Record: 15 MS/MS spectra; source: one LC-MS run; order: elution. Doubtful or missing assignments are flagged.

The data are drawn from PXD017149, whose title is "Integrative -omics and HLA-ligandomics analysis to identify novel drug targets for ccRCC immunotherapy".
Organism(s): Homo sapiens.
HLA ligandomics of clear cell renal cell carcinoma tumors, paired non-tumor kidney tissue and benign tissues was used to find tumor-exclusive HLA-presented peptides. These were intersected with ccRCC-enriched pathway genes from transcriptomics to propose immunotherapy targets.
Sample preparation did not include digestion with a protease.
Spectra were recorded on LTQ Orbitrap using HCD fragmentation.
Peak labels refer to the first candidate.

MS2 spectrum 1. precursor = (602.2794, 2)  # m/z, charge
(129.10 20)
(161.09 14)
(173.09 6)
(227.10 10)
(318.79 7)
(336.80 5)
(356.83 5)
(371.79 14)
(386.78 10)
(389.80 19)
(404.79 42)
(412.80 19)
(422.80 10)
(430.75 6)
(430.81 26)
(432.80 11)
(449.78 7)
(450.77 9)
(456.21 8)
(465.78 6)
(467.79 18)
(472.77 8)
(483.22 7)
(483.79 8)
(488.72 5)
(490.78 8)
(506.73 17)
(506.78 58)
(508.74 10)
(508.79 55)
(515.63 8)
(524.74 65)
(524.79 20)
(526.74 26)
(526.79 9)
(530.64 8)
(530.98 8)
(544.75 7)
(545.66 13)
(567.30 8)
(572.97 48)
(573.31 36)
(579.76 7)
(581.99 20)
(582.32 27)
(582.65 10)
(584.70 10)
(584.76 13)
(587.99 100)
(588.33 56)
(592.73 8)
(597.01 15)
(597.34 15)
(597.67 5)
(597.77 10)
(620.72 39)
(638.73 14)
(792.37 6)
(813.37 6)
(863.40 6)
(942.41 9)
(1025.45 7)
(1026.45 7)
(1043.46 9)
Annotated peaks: 161.09 is y2, 942.41 is b10, 1043.46 is b11, 483.22 is b6, 1026.45 is b11-NH3, 1025.45 is b11-H2O, 792.37 is y8, 813.37 is b9, 863.40 is y9
Ranking: {"GGPEAAKSDETAA": "high"}
Bonds covered: 6 of 12 | Protein match: Heat shock protein beta-1 (HSPB1, P04792) | Organism: Homo sapiens | Residues the ladder does not order: G1-E4, K7-D9

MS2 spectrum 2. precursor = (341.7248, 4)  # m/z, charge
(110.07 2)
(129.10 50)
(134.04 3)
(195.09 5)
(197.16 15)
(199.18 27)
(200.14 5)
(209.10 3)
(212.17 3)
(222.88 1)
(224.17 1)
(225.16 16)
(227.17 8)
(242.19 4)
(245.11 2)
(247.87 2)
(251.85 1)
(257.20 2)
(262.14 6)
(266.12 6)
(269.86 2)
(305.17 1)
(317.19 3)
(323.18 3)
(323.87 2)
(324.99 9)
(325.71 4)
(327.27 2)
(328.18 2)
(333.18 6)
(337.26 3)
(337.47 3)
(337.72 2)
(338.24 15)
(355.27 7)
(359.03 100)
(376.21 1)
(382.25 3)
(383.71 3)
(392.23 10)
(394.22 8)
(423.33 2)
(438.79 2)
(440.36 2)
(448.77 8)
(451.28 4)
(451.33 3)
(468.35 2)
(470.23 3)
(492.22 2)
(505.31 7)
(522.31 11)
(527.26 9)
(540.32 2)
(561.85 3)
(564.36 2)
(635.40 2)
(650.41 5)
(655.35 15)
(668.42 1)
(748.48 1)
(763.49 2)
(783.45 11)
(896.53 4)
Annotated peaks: 225.16 is b2-NH3, 655.35 is y6, 338.24 is b3-NH3, 783.45 is y7, 392.23 is y7^2, 527.26 is y5, 448.77 is y8^2, 394.22 is internal KGHA, 355.27 is b3, 505.31 is y9^2, 262.14 is y2, 333.18 is y3, 266.12 is internal GHA, 896.53 is y8, 242.19 is b2, 451.28 is internal KKGH, 323.18 is internal KGH, 383.71 is y7-NH3^2, 451.33 is b4-NH3, 134.04 is y1, 561.85 is y10^2, 337.26 is b3-H2O, 470.23 is y4, 337.47 is precursor-NH3^4, 327.27 is a3, 328.18 is y6^2, 468.35 is b4, 337.72 is precursor-NH3^4 iso1, 245.11 is y2-NH3, 440.36 is a4, 110.07 is immonium H, 224.17 is b2-H2O
Ranking: {"KIIIIKKGHAKD": "very high"}
Bonds covered: 10 of 11 | Protein match: Insulin-like growth factor-binding protein 3 (IGFBP3, P17936) | Organism: Homo sapiens | Residues the ladder does not order: K1-I2

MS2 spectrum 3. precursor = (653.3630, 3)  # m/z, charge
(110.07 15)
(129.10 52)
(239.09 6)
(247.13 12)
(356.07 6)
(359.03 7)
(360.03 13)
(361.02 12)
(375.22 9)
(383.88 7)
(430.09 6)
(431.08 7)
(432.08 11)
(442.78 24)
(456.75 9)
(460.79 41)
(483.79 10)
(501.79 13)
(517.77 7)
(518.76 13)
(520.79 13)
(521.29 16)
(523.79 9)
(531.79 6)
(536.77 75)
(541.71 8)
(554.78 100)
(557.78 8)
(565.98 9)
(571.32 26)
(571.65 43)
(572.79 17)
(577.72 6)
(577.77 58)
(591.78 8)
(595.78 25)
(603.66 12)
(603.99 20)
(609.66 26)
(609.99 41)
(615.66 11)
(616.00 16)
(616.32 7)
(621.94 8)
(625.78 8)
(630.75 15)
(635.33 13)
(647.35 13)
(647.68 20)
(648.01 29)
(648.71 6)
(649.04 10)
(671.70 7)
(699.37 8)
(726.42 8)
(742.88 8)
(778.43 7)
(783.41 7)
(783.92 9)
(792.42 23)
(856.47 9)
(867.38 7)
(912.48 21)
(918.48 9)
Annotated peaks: 648.01 is precursor-NH3^3 iso1, 792.42 is b14^2, 912.48 is b8, 647.68 is precursor-NH3^3, 572.79 is y10-NH3^2, 521.29 is b9^2 iso1, 616.00 is y16^3 iso1, 647.35 is precursor-H2O^3, 520.79 is b9^2, 635.33 is b11^2, 247.13 is y2, 615.66 is y16^3, 856.47 is b15^2, 375.22 is y3, 918.48 is y8, 783.92 is b14-NH3^2, 456.75 is b8^2, 523.79 is y9^2, 699.37 is b12^2, 726.42 is b6, 742.88 is b13^2, 783.41 is b14-H2O^2
Ranking: {"LRQKAEADKNDKSVKDL": "very high"}
Bonds covered: 9 of 16 | Protein match: Heat shock protein HSP 90-alpha (HSP90AA1, P07900) | Organism: Homo sapiens | Residues the ladder does not order: R2-E6, A7-D8, N10-D11, D16-L17

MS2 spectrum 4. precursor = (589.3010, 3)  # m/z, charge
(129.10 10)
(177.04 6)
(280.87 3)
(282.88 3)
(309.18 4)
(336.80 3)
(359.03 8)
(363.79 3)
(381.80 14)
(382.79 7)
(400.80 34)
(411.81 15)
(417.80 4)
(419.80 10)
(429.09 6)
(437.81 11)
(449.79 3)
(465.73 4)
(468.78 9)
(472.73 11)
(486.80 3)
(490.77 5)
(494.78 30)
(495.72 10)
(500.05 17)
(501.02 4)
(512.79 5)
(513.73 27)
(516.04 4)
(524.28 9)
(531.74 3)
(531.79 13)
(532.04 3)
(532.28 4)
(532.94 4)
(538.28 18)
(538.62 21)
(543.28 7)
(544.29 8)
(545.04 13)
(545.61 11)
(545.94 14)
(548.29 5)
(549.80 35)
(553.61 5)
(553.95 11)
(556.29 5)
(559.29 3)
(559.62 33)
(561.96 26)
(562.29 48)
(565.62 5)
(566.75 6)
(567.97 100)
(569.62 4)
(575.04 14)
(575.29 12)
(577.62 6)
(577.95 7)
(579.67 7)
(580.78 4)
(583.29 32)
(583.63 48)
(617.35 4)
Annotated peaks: 567.97 is precursor-CH4SO^3, 583.63 is precursor-NH3^3, 583.29 is precursor-H2O^3, 575.29 is b9^2, 566.75 is b9-NH3^2, 617.35 is y5, 309.18 is y5^2
Ranking: {"REIFNM(+15.99)ARDQRSRA": "low"}

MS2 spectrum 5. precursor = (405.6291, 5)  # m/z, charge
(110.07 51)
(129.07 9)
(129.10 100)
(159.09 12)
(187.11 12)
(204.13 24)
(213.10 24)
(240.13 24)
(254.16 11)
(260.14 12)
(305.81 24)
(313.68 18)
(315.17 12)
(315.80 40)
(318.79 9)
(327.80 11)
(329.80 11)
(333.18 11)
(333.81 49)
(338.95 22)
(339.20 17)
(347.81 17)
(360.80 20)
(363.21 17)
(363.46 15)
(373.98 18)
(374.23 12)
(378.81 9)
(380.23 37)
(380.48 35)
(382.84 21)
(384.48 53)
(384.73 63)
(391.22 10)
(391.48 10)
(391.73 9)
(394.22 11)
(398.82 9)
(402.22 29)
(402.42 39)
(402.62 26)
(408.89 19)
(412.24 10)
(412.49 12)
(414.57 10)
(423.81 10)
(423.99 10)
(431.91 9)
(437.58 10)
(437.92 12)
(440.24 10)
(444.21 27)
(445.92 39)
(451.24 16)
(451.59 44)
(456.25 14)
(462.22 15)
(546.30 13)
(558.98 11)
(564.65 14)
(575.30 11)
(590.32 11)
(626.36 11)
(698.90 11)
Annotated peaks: 451.59 is b10^3, 402.42 is precursor-NH3^5 iso1, 402.22 is precursor-NH3^5, 444.21 is y4-H2O, 402.62 is precursor-NH3^5 iso2, 204.13 is y2, 408.89 is b9^3, 462.22 is y4, 564.65 is b13^3, 315.17 is y3-H2O, 187.11 is y2-NH3, 575.30 is y5, 333.18 is y3, 254.16 is b2
Ranking: {"RPPRERRFEKPLEEKG": "high"}
Bonds covered: 7 of 15 | Protein match: SERPINE1 mRNA-binding protein 1 (SERBP1, Q8NC51) | Organism: Homo sapiens | Residues the ladder does not order: R1-P2, P3-E9, K15-G16

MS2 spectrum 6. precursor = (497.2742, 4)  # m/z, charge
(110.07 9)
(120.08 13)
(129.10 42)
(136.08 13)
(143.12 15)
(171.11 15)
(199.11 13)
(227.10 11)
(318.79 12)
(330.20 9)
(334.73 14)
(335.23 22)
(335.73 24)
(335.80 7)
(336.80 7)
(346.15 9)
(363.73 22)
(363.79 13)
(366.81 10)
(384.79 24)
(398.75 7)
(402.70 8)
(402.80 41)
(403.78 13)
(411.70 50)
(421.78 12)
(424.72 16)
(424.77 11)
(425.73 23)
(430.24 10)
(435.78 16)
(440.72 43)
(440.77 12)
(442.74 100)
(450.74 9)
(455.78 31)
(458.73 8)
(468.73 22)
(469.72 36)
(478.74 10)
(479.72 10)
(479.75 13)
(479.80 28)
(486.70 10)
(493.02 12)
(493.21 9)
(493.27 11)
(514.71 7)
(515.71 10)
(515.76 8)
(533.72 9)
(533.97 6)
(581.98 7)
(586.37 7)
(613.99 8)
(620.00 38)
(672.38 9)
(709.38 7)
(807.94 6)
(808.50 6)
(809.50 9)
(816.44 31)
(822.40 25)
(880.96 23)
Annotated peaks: 620.00 is y15^3, 816.44 is y13^2, 880.96 is y14^2, 120.08 is immonium F, 493.02 is precursor-NH3^4, 493.27 is precursor-NH3^4 iso1, 430.24 is y10^3, 709.38 is y11^2, 807.94 is y13-NH3^2
Ranking: {"KPETIELRTFQRKPQD": "high"}
Bonds covered: 5 of 15 | Protein match: Thrombospondin-4 (THBS4, P35443) | Organism: Homo sapiens | Residues the ladder does not order: T4-I5, L7-D16

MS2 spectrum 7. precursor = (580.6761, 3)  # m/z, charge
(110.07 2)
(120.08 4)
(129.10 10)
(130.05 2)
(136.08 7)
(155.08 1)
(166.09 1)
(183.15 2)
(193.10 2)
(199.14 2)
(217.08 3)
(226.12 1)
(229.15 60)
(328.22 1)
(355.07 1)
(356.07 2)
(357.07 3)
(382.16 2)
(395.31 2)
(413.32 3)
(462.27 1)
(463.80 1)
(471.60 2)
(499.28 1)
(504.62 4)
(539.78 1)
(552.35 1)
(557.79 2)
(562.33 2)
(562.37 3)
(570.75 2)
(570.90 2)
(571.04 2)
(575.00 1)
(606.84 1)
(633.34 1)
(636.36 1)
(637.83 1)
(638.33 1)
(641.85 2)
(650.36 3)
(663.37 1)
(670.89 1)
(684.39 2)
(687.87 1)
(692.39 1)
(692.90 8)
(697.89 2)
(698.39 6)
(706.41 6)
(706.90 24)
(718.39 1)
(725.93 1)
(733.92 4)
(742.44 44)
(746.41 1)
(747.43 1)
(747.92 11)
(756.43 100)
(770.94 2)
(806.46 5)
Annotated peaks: 756.43 is b14^2, 229.15 is y2, 706.90 is b13^2, 747.92 is b14-NH3^2, 698.39 is b13-NH3^2, 806.46 is y15^2, 650.36 is b12^2, 641.85 is b12-NH3^2, 770.94 is y14^2, 697.89 is b13-H2O^2, 606.84 is b11^2, 575.00 is precursor-NH3^3, 328.22 is y3, 747.43 is b14-H2O^2
Ranking: {"KAVRVSTEANRSIVPI": "high"}
Bonds covered: 6 of 15 | Protein match: Protein XRP2 (RP2, O75695) | Organism: Homo sapiens | Residues the ladder does not order: V3-R11, P15-I16

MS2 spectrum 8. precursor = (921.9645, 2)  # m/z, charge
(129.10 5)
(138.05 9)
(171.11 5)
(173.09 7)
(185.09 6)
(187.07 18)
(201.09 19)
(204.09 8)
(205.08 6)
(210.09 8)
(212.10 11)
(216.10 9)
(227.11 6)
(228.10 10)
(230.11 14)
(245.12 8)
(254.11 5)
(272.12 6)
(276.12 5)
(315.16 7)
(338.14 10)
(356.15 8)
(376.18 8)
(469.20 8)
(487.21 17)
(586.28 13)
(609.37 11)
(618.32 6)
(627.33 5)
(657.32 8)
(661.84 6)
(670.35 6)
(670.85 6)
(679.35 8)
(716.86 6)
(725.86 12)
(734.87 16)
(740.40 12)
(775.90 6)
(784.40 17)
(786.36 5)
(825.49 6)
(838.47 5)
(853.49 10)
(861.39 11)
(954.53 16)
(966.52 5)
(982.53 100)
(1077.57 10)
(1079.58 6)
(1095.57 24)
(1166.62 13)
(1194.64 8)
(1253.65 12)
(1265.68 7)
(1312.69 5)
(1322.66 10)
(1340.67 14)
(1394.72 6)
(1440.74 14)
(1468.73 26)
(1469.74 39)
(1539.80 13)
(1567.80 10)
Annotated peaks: 982.53 is b9, 1469.74 is y14, 1468.73 is b14, 201.09 is internal AE, 187.07 is y2-H2O, 487.21 is internal PSSSQ, 784.40 is b15^2, 954.53 is a9, 734.87 is b14^2, 230.11 is internal TQ, 1440.74 is a14, 1340.67 is b13, 586.28 is internal PSSSQV, 1539.80 is a15, 1166.62 is b11, 740.40 is b7, 1253.65 is b12, 725.86 is b14-H2O^2, 212.10 is internal TQ-H2O, 861.39 is y9, 609.37 is internal PIRIE, 853.49 is b8, 1322.66 is b13-H2O, 1567.80 is b15, 228.10 is b3-H2O, 216.10 is internal SQ, 356.15 is b4-H2O, 315.16 is internal SQV, 173.09 is internal AE-CO, 825.49 is a8, 661.84 is b13-H2O^2, 205.08 is y2, 272.12 is internal PSS, 185.09 is internal PS, 670.85 is b13^2, 1079.58 is b10, 618.32 is b12-H2O^2, 171.11 is internal VA, 1312.69 is a13, 254.11 is internal PSS-H2O, 276.12 is y3, 627.33 is b12^2
Ranking: {"GSTQPIRIEPSSSQVAEG": "very high"}
Bonds covered: 11 of 17 | Protein match: Basement membrane-specific heparan sulfate proteoglycan core protein (HSPG2, P98160) | Organism: Homo sapiens | Residues the ladder does not order: G1-Q4, P5-R7, E17-G18

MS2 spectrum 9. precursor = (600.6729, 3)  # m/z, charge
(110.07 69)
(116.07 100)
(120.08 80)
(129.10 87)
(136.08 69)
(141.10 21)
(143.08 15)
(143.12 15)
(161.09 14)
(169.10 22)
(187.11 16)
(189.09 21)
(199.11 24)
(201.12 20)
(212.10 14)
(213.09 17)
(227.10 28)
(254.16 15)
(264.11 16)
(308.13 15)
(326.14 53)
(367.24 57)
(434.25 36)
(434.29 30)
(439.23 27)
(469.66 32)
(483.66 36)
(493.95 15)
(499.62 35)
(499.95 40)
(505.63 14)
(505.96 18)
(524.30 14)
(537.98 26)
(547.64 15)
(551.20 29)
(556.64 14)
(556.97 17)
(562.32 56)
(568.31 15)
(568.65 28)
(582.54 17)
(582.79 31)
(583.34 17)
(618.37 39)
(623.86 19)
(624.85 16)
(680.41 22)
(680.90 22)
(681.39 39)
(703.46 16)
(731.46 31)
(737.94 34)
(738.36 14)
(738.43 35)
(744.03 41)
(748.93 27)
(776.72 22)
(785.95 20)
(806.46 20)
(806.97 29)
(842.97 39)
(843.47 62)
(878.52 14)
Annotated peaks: 116.07 is y1, 110.07 is immonium H, 843.47 is b14^2 iso1, 326.14 is b3, 681.39 is y11^2, 842.97 is b14^2, 738.43 is y12^2 iso1, 737.94 is y12^2, 806.97 is y13^2 iso1, 439.23 is b4, 537.98 is y13^3, 189.09 is b2, 806.46 is y13^2, 785.95 is b13^2, 623.86 is b10-NH3^2, 213.09 is y2-NH3, 624.85 is y10^2, 308.13 is b3-H2O, 212.10 is y2-H2O, 161.09 is a2
Ranking: {"STHILQWLKRVHANP": "high"}
Bonds covered: 6 of 14 | Protein match: Apolipoprotein B-100 (APOB, P04114) | Organism: Homo sapiens | Residues the ladder does not order: S1-T2, Q6-A13

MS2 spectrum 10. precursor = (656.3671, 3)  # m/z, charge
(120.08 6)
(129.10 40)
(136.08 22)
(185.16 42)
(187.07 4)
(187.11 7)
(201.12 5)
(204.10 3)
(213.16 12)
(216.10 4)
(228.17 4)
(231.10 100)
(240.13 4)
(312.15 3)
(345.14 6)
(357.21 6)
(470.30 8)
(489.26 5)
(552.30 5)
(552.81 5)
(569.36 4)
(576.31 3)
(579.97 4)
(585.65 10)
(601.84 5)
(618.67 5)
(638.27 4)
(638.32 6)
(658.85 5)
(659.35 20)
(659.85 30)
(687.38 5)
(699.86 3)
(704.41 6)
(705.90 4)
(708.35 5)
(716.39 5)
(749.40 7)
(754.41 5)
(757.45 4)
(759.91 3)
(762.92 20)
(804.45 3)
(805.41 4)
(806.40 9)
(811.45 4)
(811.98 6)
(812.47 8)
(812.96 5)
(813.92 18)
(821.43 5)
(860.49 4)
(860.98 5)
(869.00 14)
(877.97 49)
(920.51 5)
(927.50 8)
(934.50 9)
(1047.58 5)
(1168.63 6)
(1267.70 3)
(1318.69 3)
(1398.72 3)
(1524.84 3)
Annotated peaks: 231.10 is y2, 877.97 is y15^2, 185.16 is a2, 136.08 is immonium Y, 813.92 is y14^2, 869.00 is b15^2, 213.16 is b2, 585.65 is y15^3, 934.50 is y8, 806.40 is y7, 470.30 is b4, 927.50 is y16^2, 187.11 is internal VS, 749.40 is y13^2, 357.21 is internal VKE, 811.98 is b14^2, 345.14 is y3, 618.67 is y16^3, 1047.58 is y9, 920.51 is b8, 860.98 is b15-NH3^2 iso1, 228.17 is internal VK, 860.49 is b15-NH3^2, 757.45 is b7, 569.36 is b5, 805.41 is y14-NH3^2, 1398.72 is y12, 699.86 is y12^2
Ranking: {"IVKEVSTYIKKIGYNPD": "very high"}
Bonds covered: 11 of 16 | Residues the ladder does not order: S6-T7, K11-Y14, P16-D17

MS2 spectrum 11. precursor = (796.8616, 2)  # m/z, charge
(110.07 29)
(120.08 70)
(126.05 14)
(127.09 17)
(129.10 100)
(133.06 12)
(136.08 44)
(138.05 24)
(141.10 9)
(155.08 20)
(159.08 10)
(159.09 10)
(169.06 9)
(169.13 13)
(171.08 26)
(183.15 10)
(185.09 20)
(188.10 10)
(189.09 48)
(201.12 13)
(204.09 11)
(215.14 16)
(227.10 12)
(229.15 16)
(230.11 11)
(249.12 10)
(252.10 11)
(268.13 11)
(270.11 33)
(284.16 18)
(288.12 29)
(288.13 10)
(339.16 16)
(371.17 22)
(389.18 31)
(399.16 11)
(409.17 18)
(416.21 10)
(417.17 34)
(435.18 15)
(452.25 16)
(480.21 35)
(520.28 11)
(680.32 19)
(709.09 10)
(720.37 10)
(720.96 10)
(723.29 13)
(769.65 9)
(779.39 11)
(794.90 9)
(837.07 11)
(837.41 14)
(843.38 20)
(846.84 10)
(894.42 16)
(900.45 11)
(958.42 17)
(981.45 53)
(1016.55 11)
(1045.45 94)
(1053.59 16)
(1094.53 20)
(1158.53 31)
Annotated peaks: 129.10 is y1-H2O, 1045.45 is y9, 120.08 is immonium F, 981.45 is y9-CH4SO, 136.08 is immonium Y, 480.21 is y4, 417.17 is b4-H2O, 270.11 is b3-H2O, 1158.53 is y10, 288.12 is b3, 843.38 is y7, 1094.53 is y10-CH4SO, 680.32 is y6, 409.17 is y3, 958.42 is y8, 894.42 is y8-CH4SO, 435.18 is b4, 779.39 is y7-CH4SO, 159.08 is a2, 416.21 is y4-CH4SO, 169.06 is b2-H2O
Ranking: {"EGTFISDYSIAM(+15.99)DK": "very high"}
Bonds covered: 8 of 13 | Protein match: Gastric inhibitory polypeptide (GIP, P09681) | Organism: Homo sapiens | Residues the ladder does not order: E1-T3, S9-I10, M12-K14

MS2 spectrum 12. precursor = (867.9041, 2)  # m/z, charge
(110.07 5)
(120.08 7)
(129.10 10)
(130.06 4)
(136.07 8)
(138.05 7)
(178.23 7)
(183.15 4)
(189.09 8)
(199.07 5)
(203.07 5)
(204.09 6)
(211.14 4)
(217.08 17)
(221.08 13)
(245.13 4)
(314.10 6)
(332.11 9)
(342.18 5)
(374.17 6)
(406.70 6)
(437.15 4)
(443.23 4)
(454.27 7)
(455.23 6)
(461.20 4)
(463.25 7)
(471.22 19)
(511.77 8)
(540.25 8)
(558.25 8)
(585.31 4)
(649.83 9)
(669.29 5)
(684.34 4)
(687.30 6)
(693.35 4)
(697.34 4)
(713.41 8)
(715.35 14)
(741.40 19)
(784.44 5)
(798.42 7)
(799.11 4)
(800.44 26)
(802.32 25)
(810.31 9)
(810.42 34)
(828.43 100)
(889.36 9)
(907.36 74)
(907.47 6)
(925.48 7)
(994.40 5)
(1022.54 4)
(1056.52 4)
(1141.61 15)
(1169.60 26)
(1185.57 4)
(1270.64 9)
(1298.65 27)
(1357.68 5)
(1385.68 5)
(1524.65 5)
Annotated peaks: 828.43 is b7, 907.36 is y8, 810.42 is b7-H2O, 1298.65 is b11, 1169.60 is b10, 800.44 is a7, 471.22 is internal PPFE, 741.40 is b6, 217.08 is internal ES, 1141.61 is a10, 715.35 is internal PSRTWS, 221.08 is y2, 332.11 is y3-H2O, 810.31 is y7, 889.36 is y8-H2O, 649.83 is b11^2, 713.41 is a6, 558.25 is internal PPFES, 511.77 is b9^2, 189.09 is internal ES-CO, 925.48 is b8, 454.27 is b4, 463.25 is b8^2, 120.08 is immonium F, 374.17 is internal PFE, 907.47 is b8-H2O, 687.30 is internal PPFESE, 203.07 is y2-H2O, 994.40 is y9, 199.07 is internal ES-H2O, 1357.68 is a12, 1385.68 is b12, 342.18 is internal PPF, 1524.65 is y13, 1022.54 is b9, 684.34 is b12-H2O^2, 183.15 is a2, 585.31 is b10^2, 211.14 is b2, 437.15 is y4, 693.35 is b12^2, 245.13 is internal PF, 461.20 is internal PFES
Ranking: {"LPSRTWSPPFESEDS": "very high"}
Bonds covered: 10 of 14 | Protein match: Insulin receptor (INSR, P06213) | Organism: Homo sapiens | Residues the ladder does not order: L1-P2, S3-R4, T5-W6, D14-S15

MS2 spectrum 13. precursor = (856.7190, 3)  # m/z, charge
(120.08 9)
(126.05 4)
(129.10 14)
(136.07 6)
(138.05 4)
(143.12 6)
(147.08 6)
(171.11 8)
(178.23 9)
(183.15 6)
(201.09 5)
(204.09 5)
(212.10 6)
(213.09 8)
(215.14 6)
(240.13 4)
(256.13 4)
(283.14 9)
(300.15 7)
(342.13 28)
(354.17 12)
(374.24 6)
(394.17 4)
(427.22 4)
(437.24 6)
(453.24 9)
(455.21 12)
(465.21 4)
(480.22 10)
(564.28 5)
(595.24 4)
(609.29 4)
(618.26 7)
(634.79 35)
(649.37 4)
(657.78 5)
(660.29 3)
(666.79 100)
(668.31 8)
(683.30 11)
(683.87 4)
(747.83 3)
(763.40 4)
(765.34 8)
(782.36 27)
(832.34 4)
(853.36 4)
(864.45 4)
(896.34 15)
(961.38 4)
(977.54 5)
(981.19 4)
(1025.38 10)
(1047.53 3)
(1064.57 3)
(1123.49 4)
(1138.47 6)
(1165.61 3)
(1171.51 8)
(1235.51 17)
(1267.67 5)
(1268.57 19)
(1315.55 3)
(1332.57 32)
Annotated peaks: 666.79 is y12^2, 634.79 is y12-CH4SO^2, 1332.57 is y12, 342.13 is internal PDE, 782.36 is b8, 1268.57 is y12-CH4SO, 1235.51 is y11, 896.34 is y8, 455.21 is internal PDEI, 354.17 is internal PNAA, 683.30 is b7, 1025.38 is y9, 480.22 is y4, 283.14 is internal PNA, 453.24 is internal PNAAV, 171.11 is internal AV, 213.09 is internal PD, 1171.51 is y11-CH4SO, 765.34 is b8-NH3, 618.26 is y11^2, 300.15 is internal LEG, 437.24 is internal EIPP, 1138.47 is y10, 143.12 is internal AV-CO, 212.10 is internal PN, 201.09 is b2, 657.78 is y12-H2O^2, 961.38 is y9-CH4SO, 1123.49 is b11, 832.34 is y8-CH4SO, 609.29 is internal PPLEGD, 595.24 is y5, 660.29 is y6-CH4SO, 1315.55 is y12-NH3
Ranking: {"AEEPNAAVPDEIPPLEGDEDASRM(+15.99)": "high"}
Bonds covered: 11 of 23 | Protein match: Heat shock protein HSP 90-beta (HSP90AB1, P08238) | Organism: Homo sapiens | Residues the ladder does not order: A1-E2, E3-A7, P9-E11, G17-E19, A21-M24

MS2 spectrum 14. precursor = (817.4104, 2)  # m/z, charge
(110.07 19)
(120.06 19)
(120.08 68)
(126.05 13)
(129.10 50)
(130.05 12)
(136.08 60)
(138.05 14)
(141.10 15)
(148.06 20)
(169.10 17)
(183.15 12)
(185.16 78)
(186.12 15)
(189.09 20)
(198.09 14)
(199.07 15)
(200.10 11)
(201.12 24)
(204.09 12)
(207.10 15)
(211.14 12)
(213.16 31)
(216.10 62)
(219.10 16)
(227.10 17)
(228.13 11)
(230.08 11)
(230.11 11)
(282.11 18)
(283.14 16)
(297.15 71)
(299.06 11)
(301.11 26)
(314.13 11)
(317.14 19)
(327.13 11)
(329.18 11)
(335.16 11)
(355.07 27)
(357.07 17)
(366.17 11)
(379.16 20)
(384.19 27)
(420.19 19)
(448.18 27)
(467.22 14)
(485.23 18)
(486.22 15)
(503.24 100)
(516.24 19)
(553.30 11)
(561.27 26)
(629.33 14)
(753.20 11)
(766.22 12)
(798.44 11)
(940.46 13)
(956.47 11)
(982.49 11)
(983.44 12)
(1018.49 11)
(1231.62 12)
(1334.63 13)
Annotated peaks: 503.24 is y5, 297.15 is internal PAQ, 120.08 is immonium F, 384.19 is internal PAQS, 448.18 is b4, 301.11 is b3, 561.27 is b5, 189.09 is y2-H2O, 420.19 is a4, 120.06 is y1, 317.14 is y3-H2O, 485.23 is y5-H2O, 207.10 is y2, 486.22 is y5-NH3, 1018.49 is b9, 329.18 is internal NTL, 335.16 is y3
Ranking: {"ADNFLLENTLPAQST": "very high"}
Bonds covered: 8 of 14 | Protein match: Complement C5 (C5, P01031) | Organism: Homo sapiens | Residues the ladder does not order: A1-N3, L6-T9, P11-A12

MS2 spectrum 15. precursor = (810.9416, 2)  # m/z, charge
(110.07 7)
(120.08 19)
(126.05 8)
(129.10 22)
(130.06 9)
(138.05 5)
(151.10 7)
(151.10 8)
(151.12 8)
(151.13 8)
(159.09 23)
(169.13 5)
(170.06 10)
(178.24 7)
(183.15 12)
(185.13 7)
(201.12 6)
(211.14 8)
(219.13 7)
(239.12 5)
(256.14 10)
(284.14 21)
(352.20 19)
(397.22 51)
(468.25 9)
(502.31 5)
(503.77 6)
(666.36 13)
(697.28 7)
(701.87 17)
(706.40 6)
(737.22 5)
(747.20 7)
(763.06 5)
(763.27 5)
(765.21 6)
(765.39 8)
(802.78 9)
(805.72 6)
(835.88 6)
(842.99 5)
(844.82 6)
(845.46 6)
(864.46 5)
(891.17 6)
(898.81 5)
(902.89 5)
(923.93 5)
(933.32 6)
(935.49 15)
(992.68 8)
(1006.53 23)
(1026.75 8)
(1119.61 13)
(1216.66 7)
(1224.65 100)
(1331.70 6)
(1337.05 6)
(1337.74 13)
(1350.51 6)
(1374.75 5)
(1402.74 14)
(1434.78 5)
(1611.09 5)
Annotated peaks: 1224.65 is y12, 397.22 is b3, 159.09 is immonium W, 284.14 is b2, 701.87 is b13^2, 1402.74 is b13, 666.36 is b12^2, 1337.74 is y13, 183.15 is internal PI-CO, 256.14 is a2, 211.14 is internal PI, 219.13 is y2, 185.13 is internal AL, 201.12 is y2-H2O, 1331.70 is b12, 1374.75 is a13, 1434.78 is y14
Ranking: {"WPIPGERIPDVAALS": "high"}
Bonds covered: 5 of 14 | Protein match: Renin receptor (ATP6AP2, O75787) | Organism: Homo sapiens | Residues the ladder does not order: P4-A12, L14-S15